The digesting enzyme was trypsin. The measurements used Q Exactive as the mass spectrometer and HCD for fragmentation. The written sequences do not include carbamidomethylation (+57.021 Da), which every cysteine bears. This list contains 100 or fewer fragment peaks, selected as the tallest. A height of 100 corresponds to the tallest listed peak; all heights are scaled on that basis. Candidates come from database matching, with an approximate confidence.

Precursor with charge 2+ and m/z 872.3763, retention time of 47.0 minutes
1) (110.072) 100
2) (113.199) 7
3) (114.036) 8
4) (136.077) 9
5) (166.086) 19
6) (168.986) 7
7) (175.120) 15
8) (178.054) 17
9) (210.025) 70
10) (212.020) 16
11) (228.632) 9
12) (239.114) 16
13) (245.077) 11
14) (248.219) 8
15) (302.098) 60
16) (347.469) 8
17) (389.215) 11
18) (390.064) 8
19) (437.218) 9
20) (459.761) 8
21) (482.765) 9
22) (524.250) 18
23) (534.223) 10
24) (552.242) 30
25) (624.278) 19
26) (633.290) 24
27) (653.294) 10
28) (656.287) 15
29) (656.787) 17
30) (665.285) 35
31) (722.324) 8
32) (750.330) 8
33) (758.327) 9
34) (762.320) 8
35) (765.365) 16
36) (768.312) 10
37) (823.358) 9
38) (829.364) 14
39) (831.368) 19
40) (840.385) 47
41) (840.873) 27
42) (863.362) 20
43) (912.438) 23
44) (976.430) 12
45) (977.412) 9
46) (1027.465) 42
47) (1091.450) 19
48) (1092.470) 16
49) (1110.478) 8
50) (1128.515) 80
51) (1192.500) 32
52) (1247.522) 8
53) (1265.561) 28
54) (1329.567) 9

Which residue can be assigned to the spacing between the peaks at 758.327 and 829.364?
The difference is 71.037, which corresponds to alanine (A), residue mass 71.037.

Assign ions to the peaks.
* 175.120 = y1+ +R
* 758.327 = y5+
* 829.364 = y6+ +A
* 976.430 = y7+ +F
* 1091.450 = y8+ +D
* 1192.500 = y9+ +T
* 1329.567 = y10+ +H
* 665.285 = y10++
* 750.330 = y12++ +GL
* 245.077 = b2+ +DE
* 302.098 = b3+ +G
* 552.242 = b5+ +LH
* 653.294 = b6+ +T
* 768.312 = b7+ +D
* 765.365 = y6-CH4SO+
* 912.438 = y7-CH4SO+
* 1027.465 = y8-CH4SO+
* 1128.515 = y9-CH4SO+
* 1265.561 = y10-CH4SO+
* 633.290 = y10-CH4SO++
* 656.287 = y10-H2O++
* 656.787 = y10-NH3++
* 534.223 = b5-H2O+
* 863.362 = precursor-H2O++
* 239.114 = HT internal
* 110.072 = immonium H
* 136.077 = immonium Y

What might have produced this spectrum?
DEGLHTDFACLM[Oxidation]YR (99%)

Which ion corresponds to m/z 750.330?
m/z: 750.330 | Ion: y12++ | Description: the last 12 residues (GLHTDFACLMYR), charge 2+